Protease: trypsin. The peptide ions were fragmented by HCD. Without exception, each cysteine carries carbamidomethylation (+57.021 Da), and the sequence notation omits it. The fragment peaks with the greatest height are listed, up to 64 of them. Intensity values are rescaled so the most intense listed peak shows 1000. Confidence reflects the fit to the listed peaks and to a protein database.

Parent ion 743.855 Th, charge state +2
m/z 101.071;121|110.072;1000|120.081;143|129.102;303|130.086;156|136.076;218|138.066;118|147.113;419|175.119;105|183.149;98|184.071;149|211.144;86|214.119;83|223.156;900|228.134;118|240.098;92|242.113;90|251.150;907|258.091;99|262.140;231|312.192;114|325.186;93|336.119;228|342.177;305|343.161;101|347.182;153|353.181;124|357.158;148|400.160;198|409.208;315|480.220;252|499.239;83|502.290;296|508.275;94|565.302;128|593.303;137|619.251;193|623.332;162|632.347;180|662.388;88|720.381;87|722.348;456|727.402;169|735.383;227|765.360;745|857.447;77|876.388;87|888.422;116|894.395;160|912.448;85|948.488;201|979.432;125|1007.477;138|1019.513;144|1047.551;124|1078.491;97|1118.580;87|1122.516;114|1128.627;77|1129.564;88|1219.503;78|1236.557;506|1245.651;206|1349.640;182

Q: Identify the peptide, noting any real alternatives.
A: HLNDIEPCVFDK - high

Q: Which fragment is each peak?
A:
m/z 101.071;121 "n/a"|110.072;1000 "Imm-H"|120.081;143 "Imm-F"|129.102;303 "y_1-H2O"|130.086;156 "y_1-NH3"|136.076;218 "n/a"|138.066;118 "n/a"|147.113;419 "y_1"|175.119;105 "n/a"|183.149;98 "n/a"|184.071;149 "n/a"|211.144;86 "n/a"|214.119;83 "n/a"|223.156;900 "a_2"|228.134;118 "internal-LN"|240.098;92 "n/a"|242.113;90 "n/a"|251.150;907 "b_2"|258.091;99 "internal-PC"|262.140;231 "y_2"|312.192;114 "n/a"|325.186;93 "n/a"|336.119;228 "n/a"|342.177;305 "n/a"|343.161;101 "internal-LND"|347.182;153 "b_3-H2O"|353.181;124 "n/a"|357.158;148 "internal-PCV"|400.160;198 "n/a"|409.208;315 "y_3"|480.220;252 "b_4"|499.239;83 "n/a"|502.290;296 "n/a"|508.275;94 "y_4"|565.302;128 "n/a"|593.303;137 "b_5"|619.251;193 "internal-PCVFD"|623.332;162 "n/a"|632.347;180 "n/a"|662.388;88 "n/a"|720.381;87 "n/a"|722.348;456 "b_6"|727.402;169 "n/a"|735.383;227 "n/a"|765.360;745 "y_6"|857.447;77 "n/a"|876.388;87 "y_7-H2O"|888.422;116 "n/a"|894.395;160 "y_7"|912.448;85 "n/a"|948.488;201 "n/a"|979.432;125 "b_8"|1007.477;138 "y_8"|1019.513;144 "n/a"|1047.551;124 "n/a"|1078.491;97 "b_9"|1118.580;87 "n/a"|1122.516;114 "y_9"|1128.627;77 "n/a"|1129.564;88 "n/a"|1219.503;78 "n/a"|1236.557;506 "y_10"|1245.651;206 "n/a"|1349.640;182 "y_11"

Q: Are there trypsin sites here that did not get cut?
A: Zero missed sites.

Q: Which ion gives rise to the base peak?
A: m/z 110.072 is labelled Imm-H, which refers to the immonium ion of histidine.